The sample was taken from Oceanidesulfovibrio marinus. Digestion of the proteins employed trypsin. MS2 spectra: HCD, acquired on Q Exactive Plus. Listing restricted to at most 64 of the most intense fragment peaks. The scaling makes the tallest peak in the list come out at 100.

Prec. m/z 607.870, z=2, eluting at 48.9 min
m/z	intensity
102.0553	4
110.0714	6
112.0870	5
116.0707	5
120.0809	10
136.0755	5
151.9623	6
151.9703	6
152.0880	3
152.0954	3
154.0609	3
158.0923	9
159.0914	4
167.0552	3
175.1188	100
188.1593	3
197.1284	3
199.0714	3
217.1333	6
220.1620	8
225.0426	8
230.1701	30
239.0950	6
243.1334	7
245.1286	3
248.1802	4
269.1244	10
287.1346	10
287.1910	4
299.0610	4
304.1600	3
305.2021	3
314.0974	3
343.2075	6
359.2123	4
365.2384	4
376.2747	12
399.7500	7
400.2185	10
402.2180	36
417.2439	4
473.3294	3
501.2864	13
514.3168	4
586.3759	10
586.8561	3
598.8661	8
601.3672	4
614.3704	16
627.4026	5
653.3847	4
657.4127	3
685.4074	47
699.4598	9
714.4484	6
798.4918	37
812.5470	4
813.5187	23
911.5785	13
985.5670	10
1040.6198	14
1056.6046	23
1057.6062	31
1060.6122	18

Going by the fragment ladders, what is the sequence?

Precursor m/z 607.870, charge 2+, neutral mass 1213.725 Da.

The y ladder begins at 19.018 (water plus a proton) and is read from the C-terminus:
y1 175.1188: +156.1010 = R
y2 304.1600: +129.0412 = E
y3 417.2439: +113.0839 = L/I
y5 601.3672: +184.1233 = maybe A + L/I; order not shown
y6 714.4484: +113.0812 = L/I
y7 813.5187: +99.0703 = V
From the last y ion to the intact peptide (MH+): 401.21 = maybe D + G, after taking off the terminal +229.16; order not shown

From the N-terminus, the b series, with one proton (1.007) as its origin:
b1 287.1910: +286.1837 = G with the terminal +229.16
b2 402.2180: +115.0270 = D
b3 501.2864: +99.0684 = V
b4 614.3704: +113.0840 = L/I
b5 685.4074: +71.0370 = A
b6 798.4918: +113.0844 = L/I
b7 911.5785: +113.0867 = L/I
b8 1040.6198: +129.0413 = E
Difference between MH+ less water and the last b ion: 156.10 = R

matched_peptide = [TMT6plex]-GDVLALLER; calculated_mass = 1213.723 Da. Telling L from I takes more than these masses.

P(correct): 99%
Marked peaks:
y1	175.1188
y2	304.1600
y3	417.2439
y5	601.3672
y6	714.4484
y7	813.5187
b1	287.1910
b2	402.2180
b3	501.2864
b4	614.3704
b5	685.4074
b6	798.4918
b7	911.5785
b8	1040.6198
y1-NH3	158.0923
y2-NH3	287.1346
y3-NH3	400.2185
a4	586.3759
a5	657.4127
prec-H2O^2+	598.8661
LE internal	243.1334
imm. E	102.0553
imm. R-NH3	112.0870
whole tag	230.1701